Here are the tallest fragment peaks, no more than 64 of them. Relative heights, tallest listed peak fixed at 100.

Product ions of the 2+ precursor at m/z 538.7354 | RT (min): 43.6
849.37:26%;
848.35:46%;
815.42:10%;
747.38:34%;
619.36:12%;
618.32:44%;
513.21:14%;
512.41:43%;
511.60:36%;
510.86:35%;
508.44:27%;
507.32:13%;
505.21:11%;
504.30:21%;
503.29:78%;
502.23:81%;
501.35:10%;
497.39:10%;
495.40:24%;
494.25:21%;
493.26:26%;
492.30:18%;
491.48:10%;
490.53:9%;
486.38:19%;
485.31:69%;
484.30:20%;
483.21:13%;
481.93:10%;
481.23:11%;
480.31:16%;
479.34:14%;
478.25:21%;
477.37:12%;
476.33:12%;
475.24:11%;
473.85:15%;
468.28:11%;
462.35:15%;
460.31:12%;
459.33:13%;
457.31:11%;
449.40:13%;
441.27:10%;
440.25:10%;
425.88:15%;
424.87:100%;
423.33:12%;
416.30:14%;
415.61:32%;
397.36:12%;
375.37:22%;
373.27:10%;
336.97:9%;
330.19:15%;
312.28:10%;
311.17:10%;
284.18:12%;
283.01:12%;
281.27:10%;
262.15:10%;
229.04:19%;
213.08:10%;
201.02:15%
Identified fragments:
| m/z | ion |
|---|---|
| 262.15 | y2 |
| 375.37 | y3 |
| 618.32 | y4 |
| 747.38 | y5 |
| 848.35 | y6 |
| 424.87 | y6^2 |
| 229.04 | b2 |
| 330.19 | b3 |
| 459.33 | b4 |
| 815.42 | b6 |
| 312.28 | b3-H2O |
| 441.27 | b4-H2O |
| 619.36 | y4 13C |
| 849.37 | y6 13C |
Likeliest peptide: DLTEY[Phospho]LSR, probability 0.99
PTMs: phosphorylation on Y5
Formula: C43H70N11O19P
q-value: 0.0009
Stretches of unproven order: D1-L2, S7-R8

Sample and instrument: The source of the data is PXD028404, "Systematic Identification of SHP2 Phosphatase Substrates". Sample species: Homo sapiens. Experimental condition: strain: HEK293 SHP2 knockout; material: cells; genotype: SHP2 C459S/D425A substrate-trapping mutant; treatment: EGF; extract: global, PT66 phosphotyrosine antibody and PolyMAC enrichment. For digestion, trypsin was used. Note that the data were acquired on LTQ Orbitrap Velos with CID fragmentation. The fragment scans are low resolution (about ±0.5 m/z).